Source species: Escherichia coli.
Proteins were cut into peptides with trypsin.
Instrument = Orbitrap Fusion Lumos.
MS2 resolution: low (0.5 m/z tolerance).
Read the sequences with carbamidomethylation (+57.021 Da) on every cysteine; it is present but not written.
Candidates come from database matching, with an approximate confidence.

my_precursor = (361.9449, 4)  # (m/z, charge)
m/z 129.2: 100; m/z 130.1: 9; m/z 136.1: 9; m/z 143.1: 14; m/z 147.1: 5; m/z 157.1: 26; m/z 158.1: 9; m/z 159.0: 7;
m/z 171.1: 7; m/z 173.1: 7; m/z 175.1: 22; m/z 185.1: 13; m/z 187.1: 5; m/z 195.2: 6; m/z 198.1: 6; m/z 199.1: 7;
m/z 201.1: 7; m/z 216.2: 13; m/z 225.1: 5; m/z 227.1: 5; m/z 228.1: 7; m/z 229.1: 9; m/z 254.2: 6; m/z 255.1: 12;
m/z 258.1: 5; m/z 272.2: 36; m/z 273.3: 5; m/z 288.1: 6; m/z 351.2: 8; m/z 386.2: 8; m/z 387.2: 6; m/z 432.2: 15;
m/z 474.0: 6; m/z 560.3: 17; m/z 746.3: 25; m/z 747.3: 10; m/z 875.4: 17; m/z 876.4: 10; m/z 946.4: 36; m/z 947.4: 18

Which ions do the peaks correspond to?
{"y1": 175.1, "y2": 272.2, "y3": 432.2, "y4": 560.3, "y6": 746.3, "y7": 875.4, "y8": 946.4, "b2": 171.1, "y1-18": 157.1, "y2-18": 254.2, "y2-17": 255.1, "a2": 143.1, "y6 13C": 747.3, "y7 13C": 876.4, "y8 13C": 947.4}

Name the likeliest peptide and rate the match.
VALSKAEGEKCPR
Estimated probability: 99%

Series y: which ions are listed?
y1, y2, y3, y4, y6, y7 and y8.

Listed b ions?
b2.